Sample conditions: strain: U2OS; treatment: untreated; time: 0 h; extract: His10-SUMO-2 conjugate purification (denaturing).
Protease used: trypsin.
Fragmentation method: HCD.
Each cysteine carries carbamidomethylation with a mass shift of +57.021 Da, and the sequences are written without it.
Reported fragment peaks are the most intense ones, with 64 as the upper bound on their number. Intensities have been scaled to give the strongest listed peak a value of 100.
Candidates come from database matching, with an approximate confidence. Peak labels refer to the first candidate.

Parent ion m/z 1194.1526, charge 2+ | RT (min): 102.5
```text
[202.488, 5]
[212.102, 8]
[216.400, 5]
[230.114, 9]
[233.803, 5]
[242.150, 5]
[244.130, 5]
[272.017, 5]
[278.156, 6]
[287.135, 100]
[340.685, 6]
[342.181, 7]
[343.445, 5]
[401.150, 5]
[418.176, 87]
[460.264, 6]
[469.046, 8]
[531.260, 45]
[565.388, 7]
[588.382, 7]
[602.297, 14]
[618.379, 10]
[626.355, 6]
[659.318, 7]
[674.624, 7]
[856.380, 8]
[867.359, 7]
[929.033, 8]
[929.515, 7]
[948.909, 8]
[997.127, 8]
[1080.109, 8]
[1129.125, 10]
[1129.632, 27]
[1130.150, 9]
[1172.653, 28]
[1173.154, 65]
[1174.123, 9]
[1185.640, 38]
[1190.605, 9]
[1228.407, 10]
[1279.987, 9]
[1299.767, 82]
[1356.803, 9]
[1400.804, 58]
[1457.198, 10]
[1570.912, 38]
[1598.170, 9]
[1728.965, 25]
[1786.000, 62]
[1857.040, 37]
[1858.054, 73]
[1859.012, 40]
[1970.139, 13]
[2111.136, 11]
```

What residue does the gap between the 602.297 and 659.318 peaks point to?
They sit 57.021 apart, and that matches glycine (G) (residue mass 57.021).

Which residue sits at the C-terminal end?
Lysine [K].

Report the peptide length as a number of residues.
23 residues.

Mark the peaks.
278.156 y2 +MK, 618.379 y5 +RAI, 1299.767 y11, 1400.804 y12 +T, 1570.912 y14 +GI, 1728.965 y16 +GT, 1786.000 y17 +G, 1857.040 y18 +A, 929.033 y18^2, 1970.139 y19 +I, 1129.125 y22^2 +VGM, 230.114 b2 +[Carbamyl]-SV, 287.135 b3 +G, 418.176 b4 +M, 531.260 b5 +I, 602.297 b6 +A, 659.318 b7 +G, 212.102 b2-H2O, 1185.640 p-NH3^2, 242.150 int(LQ), 1858.054 y18 M+1

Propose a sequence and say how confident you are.
[Carbamyl]-SVGMIAGGTGITPMLQVIRAIMK 99%